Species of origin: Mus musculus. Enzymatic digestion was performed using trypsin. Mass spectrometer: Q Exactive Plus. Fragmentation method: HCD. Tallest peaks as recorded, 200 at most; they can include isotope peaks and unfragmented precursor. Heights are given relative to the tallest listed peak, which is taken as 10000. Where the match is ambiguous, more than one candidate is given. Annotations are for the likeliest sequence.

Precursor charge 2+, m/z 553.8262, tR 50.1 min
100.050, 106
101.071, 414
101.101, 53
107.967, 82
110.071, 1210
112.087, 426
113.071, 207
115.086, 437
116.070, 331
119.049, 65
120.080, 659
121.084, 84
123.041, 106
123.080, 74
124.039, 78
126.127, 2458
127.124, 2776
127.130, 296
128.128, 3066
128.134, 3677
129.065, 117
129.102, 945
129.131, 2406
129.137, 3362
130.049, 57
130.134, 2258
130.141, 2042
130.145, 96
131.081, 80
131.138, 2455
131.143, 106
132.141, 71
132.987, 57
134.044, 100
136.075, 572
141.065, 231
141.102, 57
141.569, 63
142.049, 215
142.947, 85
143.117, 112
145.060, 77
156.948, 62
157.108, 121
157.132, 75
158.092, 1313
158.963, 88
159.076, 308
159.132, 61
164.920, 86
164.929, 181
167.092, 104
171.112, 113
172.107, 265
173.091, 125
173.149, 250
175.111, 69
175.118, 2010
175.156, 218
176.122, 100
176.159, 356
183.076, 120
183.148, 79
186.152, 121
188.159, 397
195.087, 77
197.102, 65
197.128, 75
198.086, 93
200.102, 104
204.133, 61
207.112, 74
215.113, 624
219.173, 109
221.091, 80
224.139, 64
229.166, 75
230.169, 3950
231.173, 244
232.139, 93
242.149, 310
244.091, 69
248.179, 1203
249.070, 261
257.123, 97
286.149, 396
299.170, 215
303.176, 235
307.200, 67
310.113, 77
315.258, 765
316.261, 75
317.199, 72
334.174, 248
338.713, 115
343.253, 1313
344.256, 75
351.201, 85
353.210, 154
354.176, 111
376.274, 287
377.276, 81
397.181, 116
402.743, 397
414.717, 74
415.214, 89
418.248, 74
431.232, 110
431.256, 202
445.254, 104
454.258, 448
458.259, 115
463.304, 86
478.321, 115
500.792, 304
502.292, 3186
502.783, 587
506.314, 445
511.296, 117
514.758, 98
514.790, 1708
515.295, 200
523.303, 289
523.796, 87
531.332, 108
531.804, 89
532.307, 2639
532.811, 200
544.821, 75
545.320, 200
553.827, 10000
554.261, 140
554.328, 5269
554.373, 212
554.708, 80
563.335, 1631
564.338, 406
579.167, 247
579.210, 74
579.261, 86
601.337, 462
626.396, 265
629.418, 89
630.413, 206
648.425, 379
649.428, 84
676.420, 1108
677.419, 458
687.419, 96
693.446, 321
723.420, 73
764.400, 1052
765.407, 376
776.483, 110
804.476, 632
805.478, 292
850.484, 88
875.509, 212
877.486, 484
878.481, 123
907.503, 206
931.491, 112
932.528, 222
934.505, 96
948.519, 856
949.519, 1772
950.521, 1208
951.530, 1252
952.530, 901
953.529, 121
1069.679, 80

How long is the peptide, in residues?
Residue count: 8.

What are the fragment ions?
- 553.83: precursor(2+)
- 554.33: precursor(2+) isotope
- 230.17: cleaved tag
- 128.13: reporter ion
- 129.14: reporter ion
- 128.13: reporter ion
- 127.12: reporter ion
- 126.13: reporter ion
- 131.14: reporter ion
- 129.13: reporter ion
- 130.13: reporter ion
- 130.14: reporter ion
- 175.12: y(1)
- 563.34: b(3)
- 158.09: y(1)-17
- 343.25: b(1)
- 676.42: b(4)
- 764.40: y(7)
- 315.26: a(1)
- 804.48: b(5)
- 215.11: y(2)-17
- 136.08: Imm-Y
- 601.34: y(6)
- 677.42: b(4) isotope
- 506.31: b(2)
- 112.09: Imm-R-17
- 101.07: Imm-Q
- 564.34: b(3) isotope
- 286.15: y(3)-17
- 648.43: a(4)
- 765.41: y(7) isotope
- 127.13: reporter ion
- 805.48: b(5) isotope
- 334.17: internal YGL
- 231.17: cleaved tag isotope
- 303.18: y(3)
- 932.53: b(7)
- 299.17: internal GLQ
- 875.51: b(6)
- 157.11: y(1)-18
- 478.32: a(2)
- 776.48: a(5)
- 431.23: y(4)
- 131.14: reporter ion
- 176.12: y(1) isotope
- 257.12: internal QAG
- 130.15: reporter ion
- 232.14: y(2)
- 649.43: a(4) isotope
- 544.82: precursor-18(2+)
- 316.26: a(1) isotope
- 344.26: b(1) isotope
- 132.14: reporter ion isotope

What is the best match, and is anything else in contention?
{"[TMT6plex]-LYGLQAGR": "confident"}

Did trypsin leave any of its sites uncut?
Missed cleavages: none.